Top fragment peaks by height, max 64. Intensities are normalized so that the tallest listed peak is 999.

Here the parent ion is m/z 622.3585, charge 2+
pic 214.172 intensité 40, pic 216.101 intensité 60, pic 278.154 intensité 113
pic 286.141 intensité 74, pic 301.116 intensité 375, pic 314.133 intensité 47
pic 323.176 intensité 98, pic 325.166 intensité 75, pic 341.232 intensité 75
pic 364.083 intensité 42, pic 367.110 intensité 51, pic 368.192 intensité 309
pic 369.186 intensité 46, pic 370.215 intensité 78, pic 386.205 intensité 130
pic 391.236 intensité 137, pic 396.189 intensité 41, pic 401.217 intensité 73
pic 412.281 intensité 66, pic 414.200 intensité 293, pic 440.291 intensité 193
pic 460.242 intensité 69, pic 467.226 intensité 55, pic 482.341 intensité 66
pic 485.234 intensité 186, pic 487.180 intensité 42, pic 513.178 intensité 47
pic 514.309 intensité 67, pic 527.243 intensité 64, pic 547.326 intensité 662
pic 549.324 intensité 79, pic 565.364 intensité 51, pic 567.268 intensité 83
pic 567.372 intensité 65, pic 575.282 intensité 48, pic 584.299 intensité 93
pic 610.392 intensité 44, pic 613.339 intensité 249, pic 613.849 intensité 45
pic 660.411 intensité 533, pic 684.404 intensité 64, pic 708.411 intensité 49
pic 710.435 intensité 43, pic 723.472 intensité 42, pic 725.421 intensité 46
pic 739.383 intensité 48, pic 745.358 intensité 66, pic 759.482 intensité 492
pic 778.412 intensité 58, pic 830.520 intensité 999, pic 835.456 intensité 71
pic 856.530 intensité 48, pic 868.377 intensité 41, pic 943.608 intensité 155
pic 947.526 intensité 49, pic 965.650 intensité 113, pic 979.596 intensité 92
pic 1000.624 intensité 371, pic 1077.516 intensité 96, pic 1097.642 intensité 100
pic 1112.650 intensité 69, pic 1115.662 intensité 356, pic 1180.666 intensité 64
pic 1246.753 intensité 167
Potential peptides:
1. [Carbamidomethyl]-ADGLAVIGVLMK - 0.80
2. AD[Carbamidomethyl]GLAVIGVLMK - 0.05
3. something unlisted - 0.15
Same sequence; the site is what is uncertain.
Protein match: Carbonic anhydrase 1 (CA1, P00915)
Neutral mass: 1242.702 Da
Fragment ions, taking the likeliest candidate: y2 (278.154) | y3 (391.236) | y5 (547.326) | y6 (660.411) | y7 (759.482) | y8 (830.520) | y9 (943.608) | y10 (1000.624) | y11 (1115.662) | b3 (301.116) | b4 (414.200) | b5 (485.234) | b6 (584.299) | y11-H2O (1097.642) | y11-H2O²⁺ (549.324) | b4-H2O (396.189) | b5-H2O (467.226) | b9-H2O (835.456) | a2 (216.101) | a4 (386.205) | p-NH3²⁺ (613.849) | int(DGL) (286.141)

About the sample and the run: Organism of origin: Homo sapiens. The protease here was trypsin. Source instrument: maXis.